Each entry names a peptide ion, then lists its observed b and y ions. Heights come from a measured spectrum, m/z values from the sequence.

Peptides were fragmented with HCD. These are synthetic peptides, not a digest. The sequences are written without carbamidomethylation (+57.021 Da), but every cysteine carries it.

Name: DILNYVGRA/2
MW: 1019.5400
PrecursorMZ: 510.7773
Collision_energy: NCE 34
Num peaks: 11
229.118 57 b2
246.156 2 y2
303.178 33 y3
342.202 9 b3
402.246 40 y4
456.245 3 b4
565.309 57 y5
619.309 5 b5
679.352 100 y6
775.398 13 b7
792.436 85 y7

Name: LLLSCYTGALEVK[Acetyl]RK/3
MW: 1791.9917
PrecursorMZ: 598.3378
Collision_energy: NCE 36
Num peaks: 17
147.113 32 y1
227.175 74 b2
303.214 17 y2
471.790 6 y8^2+
473.319 16 y3
522.314 22 y9^2+
572.388 33 y4
603.846 21 y10^2+
683.861 31 y11^2+
701.430 49 y5
727.377 64 y12^2+
783.919 25 y13^2+
814.515 50 y6
885.552 19 y7
942.573 100 y8
1043.621 96 y9
1206.684 44 y10

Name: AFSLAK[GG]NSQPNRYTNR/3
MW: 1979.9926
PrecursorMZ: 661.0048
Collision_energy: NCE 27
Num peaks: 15
175.119 2 y1
219.113 14 b2
306.145 12 b3
419.229 2 b4
460.738 9 y7^2+
490.266 1 b5
524.768 2 y8^2+
568.284 7 y9^2+
625.305 23 y10^2+
732.404 2 b6
746.374 38 y11^2+
781.893 69 y12^2+
838.435 30 y13^2+
881.951 100 y14^2+
955.485 3 y15^2+